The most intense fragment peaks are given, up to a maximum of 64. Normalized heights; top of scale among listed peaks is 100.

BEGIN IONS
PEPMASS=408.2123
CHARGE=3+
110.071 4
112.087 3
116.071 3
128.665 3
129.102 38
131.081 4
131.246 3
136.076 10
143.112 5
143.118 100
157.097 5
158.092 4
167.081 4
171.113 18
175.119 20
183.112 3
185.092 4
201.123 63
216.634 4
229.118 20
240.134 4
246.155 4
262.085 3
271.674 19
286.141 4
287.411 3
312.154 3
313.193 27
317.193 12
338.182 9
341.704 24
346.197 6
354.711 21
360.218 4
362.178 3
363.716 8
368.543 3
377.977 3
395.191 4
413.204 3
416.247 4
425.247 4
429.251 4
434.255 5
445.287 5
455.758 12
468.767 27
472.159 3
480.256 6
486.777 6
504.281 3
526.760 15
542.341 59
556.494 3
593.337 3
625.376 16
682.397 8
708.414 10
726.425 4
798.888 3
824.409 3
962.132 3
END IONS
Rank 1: AVDITT[Phospho]PKAAR (confidence 0.99)
Molecular formula: C49H88N15O19P
Error: +2.6 ppm
Intensity explained: 59%
Cleavages seen: 9 of 10
Protein match: PC4 and SFRS1-interacting protein (PSIP1, O75475)
Protein's organism: Homo sapiens
Neutral mass: 1221.615 Da
Stretches of unproven order: A1-V2
Fragment annotation: 112.087 immonium R-NH3, 143.118 a2, 158.092 y1-NH3, 171.113 b2, 175.119 y1, 201.123 int DI-CO, 229.118 int DI, 246.155 y2, 271.674 y5++, 286.141 b3, 313.193 y6-H3PO4++, 317.193 y3, 362.178 y6++, 363.716 y7-H3PO4++, 445.287 y4, 526.760 y9++, 542.341 y5, 625.376 y6-H3PO4, 726.425 y7-H3PO4, 824.409 y7

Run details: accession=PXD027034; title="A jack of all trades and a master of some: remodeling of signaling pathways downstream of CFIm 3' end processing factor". The origin of the sample is Homo sapiens. The sample: material: cultured cells (cell line). Data were collected on Q Exactive HF.